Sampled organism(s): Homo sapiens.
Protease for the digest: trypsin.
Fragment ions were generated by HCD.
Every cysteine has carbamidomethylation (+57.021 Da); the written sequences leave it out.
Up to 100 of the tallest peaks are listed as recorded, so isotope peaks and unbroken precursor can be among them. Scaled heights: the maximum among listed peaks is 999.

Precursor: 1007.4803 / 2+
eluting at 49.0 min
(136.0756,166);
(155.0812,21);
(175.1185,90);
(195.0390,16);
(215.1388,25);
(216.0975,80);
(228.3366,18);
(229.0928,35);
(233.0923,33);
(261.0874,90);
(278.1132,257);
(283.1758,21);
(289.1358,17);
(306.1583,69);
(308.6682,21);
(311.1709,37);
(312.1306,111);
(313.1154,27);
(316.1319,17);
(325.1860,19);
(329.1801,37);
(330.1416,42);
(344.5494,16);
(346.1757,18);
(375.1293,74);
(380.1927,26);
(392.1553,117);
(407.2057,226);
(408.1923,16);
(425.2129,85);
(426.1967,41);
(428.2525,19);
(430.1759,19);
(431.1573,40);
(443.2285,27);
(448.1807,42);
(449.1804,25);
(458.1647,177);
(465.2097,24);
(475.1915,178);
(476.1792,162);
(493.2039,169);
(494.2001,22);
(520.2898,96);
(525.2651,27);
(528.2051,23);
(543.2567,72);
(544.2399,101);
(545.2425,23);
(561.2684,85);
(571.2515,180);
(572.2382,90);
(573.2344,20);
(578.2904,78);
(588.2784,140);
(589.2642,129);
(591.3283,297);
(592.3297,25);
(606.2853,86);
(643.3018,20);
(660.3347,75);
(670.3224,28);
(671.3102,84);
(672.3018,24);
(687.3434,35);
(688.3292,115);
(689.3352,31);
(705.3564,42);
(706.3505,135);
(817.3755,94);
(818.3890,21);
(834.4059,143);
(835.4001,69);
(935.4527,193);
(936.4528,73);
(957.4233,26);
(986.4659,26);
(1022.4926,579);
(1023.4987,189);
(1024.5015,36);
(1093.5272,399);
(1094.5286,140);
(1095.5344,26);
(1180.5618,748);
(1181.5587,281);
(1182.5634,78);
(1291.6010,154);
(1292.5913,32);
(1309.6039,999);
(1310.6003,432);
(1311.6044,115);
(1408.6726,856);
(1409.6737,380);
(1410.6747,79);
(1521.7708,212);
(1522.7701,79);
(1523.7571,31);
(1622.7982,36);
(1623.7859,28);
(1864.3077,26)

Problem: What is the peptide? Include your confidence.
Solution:
1) YNNTLVESASTQDALTMR | near certain

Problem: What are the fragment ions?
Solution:
136.0756 Imm-Y
175.1185 y_1
215.1388 internal-TL
216.0975 internal-NT
229.0928 internal-NN
261.0874 b_2-NH3
278.1132 b_2
289.1358 y_2-NH3
306.1583 y_2
311.1709 internal-NTL-H2O
312.1306 internal-NNT-H2O
329.1801 internal-NTL
330.1416 internal-NNT
375.1293 b_3-NH3
392.1553 b_3
407.2057 y_3
428.2525 internal-NTLV
465.2097 a_4
475.1915 b_4-H2O
476.1792 b_4-NH3
493.2039 b_4
520.2898 y_4
578.2904 a_5
588.2784 b_5-H2O
589.2642 b_5-NH3
591.3283 y_5
592.3297 y_5 isotope
606.2853 b_5
687.3434 b_6-H2O
688.3292 b_6-NH3
689.3352 b_6-NH3 isotope
705.3564 b_6
706.3505 y_6
817.3755 b_7-NH3
834.4059 b_7
935.4527 y_8
936.4528 y_8 isotope
1022.4926 y_9
1023.4987 y_9 isotope
1024.5015 y_9 2nd isotope
1093.5272 y_10
1094.5286 y_10 isotope
1095.5344 y_10 2nd isotope
1309.6039 y_12
1310.6003 y_12 isotope
1311.6044 y_12 2nd isotope
1408.6726 y_13
1409.6737 y_13 isotope
1410.6747 y_13 2nd isotope
1521.7708 y_14
1522.7701 y_14 isotope
1622.7982 y_15

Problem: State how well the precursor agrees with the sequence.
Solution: The m/z should be 1007.4809 in theory, so the error is -0.6 ppm.

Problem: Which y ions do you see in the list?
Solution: y1, y2, y3, y4, y5, y6, y8, y9, y10, y12, y13, y14 and y15.

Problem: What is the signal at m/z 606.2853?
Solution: The peak at m/z 606.2853 is assigned to b_5, which represents the first 5 residues (YNNTL), charge 1+.